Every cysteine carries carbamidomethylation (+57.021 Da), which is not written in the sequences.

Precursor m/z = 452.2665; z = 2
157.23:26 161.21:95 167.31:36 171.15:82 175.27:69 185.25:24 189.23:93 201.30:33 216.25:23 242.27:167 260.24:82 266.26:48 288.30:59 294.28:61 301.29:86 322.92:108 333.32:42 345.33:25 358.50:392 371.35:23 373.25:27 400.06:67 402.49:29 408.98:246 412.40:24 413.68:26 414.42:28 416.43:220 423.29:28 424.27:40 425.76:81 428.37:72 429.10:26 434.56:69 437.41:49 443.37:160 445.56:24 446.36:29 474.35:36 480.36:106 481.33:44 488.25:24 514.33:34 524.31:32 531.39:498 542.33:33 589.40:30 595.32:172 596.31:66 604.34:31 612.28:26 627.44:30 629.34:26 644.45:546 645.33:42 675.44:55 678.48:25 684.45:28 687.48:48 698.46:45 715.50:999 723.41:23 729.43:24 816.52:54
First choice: STALDKLR [99%]
Formula: C38H70N12O13
Share of listed intensity explained: 69%
Bonds covered: 7 of 7
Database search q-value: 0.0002
Explained peaks:
715.50,y6
644.45,y5
531.39,y4
358.50,y6^2+
408.98,y7^2+
416.43,y3
242.27,b3-18
443.37,parent-18^2+
322.92,y5^2+
161.21,a2
189.23,b2
171.15,b2-18
260.24,b3
175.27,y1
288.30,y2
816.52,y7
645.33,y5 13C
627.44,y5-17
373.25,b4
157.23,y1-18
345.33,a4
488.25,b5
729.43,b7

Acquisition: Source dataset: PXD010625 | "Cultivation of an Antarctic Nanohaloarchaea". The sample: run type: fraction series; organism: Candidatus Nanohaloarchaeum antarcticus with Halorubrum lacusprofundi (enrichment co-culture); material: cells (whole cell protein extract); extract: SDS-PAGE gel slice, in-gel trypsin digest; fraction: gel slice 52-95 kDa. Protease used: trypsin. MS/MS acquired on Orbitrap Fusion Lumos. Low-resolution MS/MS; allow 0.5 m/z on fragment masses.